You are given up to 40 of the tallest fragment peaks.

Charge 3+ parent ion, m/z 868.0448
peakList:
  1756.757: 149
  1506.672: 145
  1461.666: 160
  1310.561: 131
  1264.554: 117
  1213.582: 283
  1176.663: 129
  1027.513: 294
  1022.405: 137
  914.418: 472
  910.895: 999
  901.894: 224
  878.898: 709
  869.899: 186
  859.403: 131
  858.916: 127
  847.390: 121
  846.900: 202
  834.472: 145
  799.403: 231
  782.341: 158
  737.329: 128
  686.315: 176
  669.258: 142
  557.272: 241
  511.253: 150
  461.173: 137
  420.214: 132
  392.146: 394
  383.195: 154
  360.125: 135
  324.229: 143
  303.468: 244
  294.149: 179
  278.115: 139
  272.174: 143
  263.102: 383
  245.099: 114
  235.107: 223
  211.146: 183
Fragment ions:
y4: 420.21
y5: 557.27
y6: 686.32
y7: 799.40
y8: 914.42
y9: 1027.51
y10: 1213.58
y12: 1461.67
y15++: 910.90
b2: 263.10
b3: 392.15
b5: 669.26
b6: 782.34
y15-CH4SO++: 878.90
y15-H2O++: 901.89
a2: 235.11
int. IP: 211.15
int. PM(ox): 245.10
int. YN: 278.12
int. PM(ox)D: 360.13
int. PM(ox)DT: 461.17
Proposed peptide: FDEYNIPM(ox)DTM(ox)WLDIEHTDGK
How sure: 99%
Modifications: oxidation on M8 and oxidation on M11 | Chemical formula: C114H164N26O40S2 | Calculated monoisotopic mass: 2601.1040 Da | Precursor error: +3.3 ppm | Share of listed intensity explained: 67% | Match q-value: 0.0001 | Taxon: Drosophila melanogaster

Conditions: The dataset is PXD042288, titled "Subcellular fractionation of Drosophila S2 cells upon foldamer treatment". The sample was sourced from Drosophila melanogaster. Sample details: material: cultured cells; medium: Schneider's Drosophila medium; time: 48 h. The proteins underwent trypsin digestion. Instrument and fragmentation method: Q Exactive HF, HCD.